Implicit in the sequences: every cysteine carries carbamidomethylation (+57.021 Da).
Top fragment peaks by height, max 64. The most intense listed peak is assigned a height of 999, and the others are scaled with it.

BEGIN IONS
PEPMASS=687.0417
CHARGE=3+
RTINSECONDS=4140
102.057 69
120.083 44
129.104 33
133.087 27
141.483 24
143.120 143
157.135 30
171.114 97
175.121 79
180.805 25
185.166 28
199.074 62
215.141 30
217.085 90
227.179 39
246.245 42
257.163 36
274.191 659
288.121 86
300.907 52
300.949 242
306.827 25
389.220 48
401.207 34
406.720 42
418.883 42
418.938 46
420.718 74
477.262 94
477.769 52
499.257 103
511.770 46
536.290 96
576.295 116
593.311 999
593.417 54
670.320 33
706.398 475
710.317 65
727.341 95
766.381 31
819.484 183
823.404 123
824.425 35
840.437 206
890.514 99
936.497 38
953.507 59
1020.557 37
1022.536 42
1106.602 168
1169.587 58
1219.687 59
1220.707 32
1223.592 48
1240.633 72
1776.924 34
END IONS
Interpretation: AVDNVNNIISEAILGFDVR
Confidence: 0.99
Modifications: none
Calculated monoisotopic mass: 2058.0746 Da
Backbone bonds with an ion: 13 of 18
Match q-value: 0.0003
Residues whose order the peaks leave open: A1-V2, D3-V5, S10-E11
Assignments: Imm-E = 102.057; Imm-F = 120.083; a2+ = 143.120; b2+ = 171.114; y1+ = 175.121; internal SE-H2O = 199.074; internal SE = 217.085; internal II = 227.179; y2-NH3+ = 257.163; y2+ = 274.191; internal SEA = 288.121; y3+ = 389.220; internal ISEA = 401.207; b5+ = 499.257; y4+ = 536.290; y5-NH3+ = 576.295; y5+ = 593.311; y6+ = 706.398; b7-NH3+ = 710.317; b7+ = 727.341; y7+ = 819.484; b8-NH3+ = 823.404; b8+ = 840.437; y8+ = 890.514; b9-NH3+ = 936.497; b9+ = 953.507; b10-H2O+ = 1022.536; y10+ = 1106.602; b11+ = 1169.587; y11+ = 1219.687; b12-NH3+ = 1223.592; b12+ = 1240.633

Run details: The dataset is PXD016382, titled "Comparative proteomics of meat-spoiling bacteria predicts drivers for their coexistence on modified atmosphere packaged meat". Proteins were proteolysed with trypsin. MS2 spectra: HCD, acquired on Q Exactive HF-X.